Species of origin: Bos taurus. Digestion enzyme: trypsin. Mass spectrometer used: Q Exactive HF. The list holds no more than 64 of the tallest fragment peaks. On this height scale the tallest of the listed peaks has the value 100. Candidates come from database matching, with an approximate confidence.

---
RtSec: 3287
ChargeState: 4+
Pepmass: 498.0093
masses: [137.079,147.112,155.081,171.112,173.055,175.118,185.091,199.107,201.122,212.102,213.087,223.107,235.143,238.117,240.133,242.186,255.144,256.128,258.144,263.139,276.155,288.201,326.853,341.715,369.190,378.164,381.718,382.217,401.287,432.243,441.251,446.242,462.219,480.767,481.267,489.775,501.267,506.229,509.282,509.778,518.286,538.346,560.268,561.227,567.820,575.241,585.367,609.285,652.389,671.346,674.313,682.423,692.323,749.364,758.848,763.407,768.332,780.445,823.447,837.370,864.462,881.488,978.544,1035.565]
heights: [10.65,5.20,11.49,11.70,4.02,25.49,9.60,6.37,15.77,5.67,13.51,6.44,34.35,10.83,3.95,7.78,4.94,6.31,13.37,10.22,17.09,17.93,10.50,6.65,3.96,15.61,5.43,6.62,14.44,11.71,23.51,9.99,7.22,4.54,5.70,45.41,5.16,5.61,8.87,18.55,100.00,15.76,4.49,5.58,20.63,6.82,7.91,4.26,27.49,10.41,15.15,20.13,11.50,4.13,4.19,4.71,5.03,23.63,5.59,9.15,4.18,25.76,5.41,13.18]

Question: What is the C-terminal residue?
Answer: R (arginine).

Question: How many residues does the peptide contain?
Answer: It has 18 residues.

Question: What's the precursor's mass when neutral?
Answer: The calculation (m/z − 1.00728) × 4 returns 1988.008 Da.

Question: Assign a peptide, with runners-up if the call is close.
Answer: YVDLGGSYVGPTQNHILR (confidence 99%)

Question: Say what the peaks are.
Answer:
* 175.118 = y1
* 288.201 = y2
* 401.287 = y3
* 538.346 = y4
* 652.389 = y5
* 780.445 = y6
* 881.488 = y7
* 441.251 = y7 2+
* 978.544 = y8
* 489.775 = y8 2+
* 326.853 = y8 3+
* 1035.565 = y9
* 518.286 = y9 2+
* 567.820 = y10 2+
* 263.139 = b2
* 378.164 = b3
* 692.323 = b7
* 382.217 = y6-NH3 2+
* 864.462 = y7-NH3
* 432.243 = y7-H2O 2+
* 480.767 = y8-H2O 2+
* 481.267 = y8-NH3 2+
* 509.282 = y9-H2O 2+
* 509.778 = y9-NH3 2+
* 674.313 = b7-H2O
* 837.370 = b8-H2O
* 235.143 = a2
* 155.081 = int GP
* 171.112 = int LG
* 199.107 = int PT
* 238.117 = int GPT-H2O
* 256.128 = int GPT

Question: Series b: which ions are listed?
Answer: b2, b3 and b7.

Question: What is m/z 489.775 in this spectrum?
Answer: m/z: 489.775 | Ion: y8 2+ | Description: the last 8 residues (PTQNHILR), charge 2+

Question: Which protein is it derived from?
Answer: Amine oxidase [flavin-containing] B (MAOB, P56560), residues 53 to 70.